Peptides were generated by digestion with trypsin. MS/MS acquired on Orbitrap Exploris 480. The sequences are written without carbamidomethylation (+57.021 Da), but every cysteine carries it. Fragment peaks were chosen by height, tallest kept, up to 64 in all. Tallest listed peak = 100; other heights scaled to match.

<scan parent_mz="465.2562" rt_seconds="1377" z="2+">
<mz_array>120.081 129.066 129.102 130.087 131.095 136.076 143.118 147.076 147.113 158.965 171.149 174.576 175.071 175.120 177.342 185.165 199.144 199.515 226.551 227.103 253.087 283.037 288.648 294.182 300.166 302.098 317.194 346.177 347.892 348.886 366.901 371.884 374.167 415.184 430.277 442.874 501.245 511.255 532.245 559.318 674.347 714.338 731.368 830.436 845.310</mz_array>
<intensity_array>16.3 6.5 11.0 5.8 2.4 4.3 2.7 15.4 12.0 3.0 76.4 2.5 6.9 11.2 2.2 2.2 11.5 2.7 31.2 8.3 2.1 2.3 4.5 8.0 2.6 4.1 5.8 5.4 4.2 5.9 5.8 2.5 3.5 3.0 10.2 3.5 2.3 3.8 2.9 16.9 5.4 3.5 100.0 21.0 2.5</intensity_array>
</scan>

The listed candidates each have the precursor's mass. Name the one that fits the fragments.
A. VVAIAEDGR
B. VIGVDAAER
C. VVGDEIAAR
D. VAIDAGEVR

Answer C: VVGDEIAAR. Number of matched b and y ions: 4 for A, 2 for B, 8 for C and 2 for D.

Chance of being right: 99%
Annotation: y1 = 175.120 | y3 = 317.194 | y4 = 430.277 | y5 = 559.318 | y6 = 674.347 | y7 = 731.368 | y8 = 830.436 | b2 = 199.144 | y3-NH3 = 300.166 | y7-NH3 = 714.338 | a2 = 171.149 | int(GDE) = 302.098 | int(GDEI) = 415.184